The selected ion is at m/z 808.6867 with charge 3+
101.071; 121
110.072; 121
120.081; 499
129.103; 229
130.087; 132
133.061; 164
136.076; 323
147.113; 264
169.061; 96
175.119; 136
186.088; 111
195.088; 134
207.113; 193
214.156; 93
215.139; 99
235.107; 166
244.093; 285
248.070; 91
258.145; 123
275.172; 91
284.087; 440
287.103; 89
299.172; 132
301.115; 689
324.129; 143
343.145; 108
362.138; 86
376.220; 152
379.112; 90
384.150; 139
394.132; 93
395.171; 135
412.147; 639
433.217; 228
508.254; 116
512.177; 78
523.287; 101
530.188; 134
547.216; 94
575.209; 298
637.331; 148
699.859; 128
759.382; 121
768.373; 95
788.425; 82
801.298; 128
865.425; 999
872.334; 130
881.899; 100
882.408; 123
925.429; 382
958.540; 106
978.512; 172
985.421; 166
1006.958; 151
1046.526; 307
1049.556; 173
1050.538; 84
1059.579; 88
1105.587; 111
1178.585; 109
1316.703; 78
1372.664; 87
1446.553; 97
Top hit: [-17.0265]-QGDQYSC[+57.0215]MVGHEALPMNFTQK (prob. 0.99)
PTMs: cyclisation to pyroglutamate on the N-terminus and carbamidomethylation on C7 | Calculated mass: 2423.0344 Da | Explained intensity: 73% | Bond coverage: 16 of 20 | Stretches of unproven order: Q1-G2, C7-V9, G10-H11
Fragment matches:
101.071; 121 Imm-Q
110.072; 121 Imm-H
120.081; 499 Imm-F
129.103; 229 y1-H2O+
130.087; 132 y1-NH3+
133.061; 164 n/a
136.076; 323 Imm-Y
147.113; 264 y1+
169.061; 96 b2+
175.119; 136 n/a
186.088; 111 n/a
195.088; 134 int. GH
207.113; 193 n/a
214.156; 93 n/a
215.139; 99 n/a
235.107; 166 n/a
244.093; 285 int. DQ
248.070; 91 int. SC[+57.0215]
258.145; 123 y2-NH3+
275.172; 91 y2+
284.087; 440 b3+
287.103; 89 n/a
299.172; 132 n/a
301.115; 689 int. GDQ
324.129; 143 int. GHE
343.145; 108 int. PMN
362.138; 86 n/a
376.220; 152 y3+
379.112; 90 int. SC[+57.0215]M
384.150; 139 a4+
394.132; 93 b4-H2O+
395.171; 135 int. GHEA
412.147; 639 b4+
433.217; 228 y7++
508.254; 116 n/a
512.177; 78 n/a
523.287; 101 y4+
530.188; 134 n/a
547.216; 94 a5+
575.209; 298 b5+
637.331; 148 y5+
699.859; 128 n/a
759.382; 121 n/a
768.373; 95 y6+
788.425; 82 n/a
801.298; 128 n/a
865.425; 999 y7+
872.334; 130 n/a
881.899; 100 y15++
882.408; 123 y15++ M+1
925.429; 382 y16++
958.540; 106 n/a
978.512; 172 y8+
985.421; 166 n/a
1006.958; 151 y17++
1046.526; 307 n/a
1049.556; 173 y9+
1050.538; 84 n/a
1059.579; 88 n/a
1105.587; 111 n/a
1178.585; 109 y10+
1316.703; 78 n/a
1372.664; 87 y12+
1446.553; 97 b13+

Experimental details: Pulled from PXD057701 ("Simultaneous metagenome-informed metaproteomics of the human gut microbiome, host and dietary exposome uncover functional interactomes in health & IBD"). The study's record names Homo sapiens and Mus musculus. Protease: trypsin. Fragmented using HCD.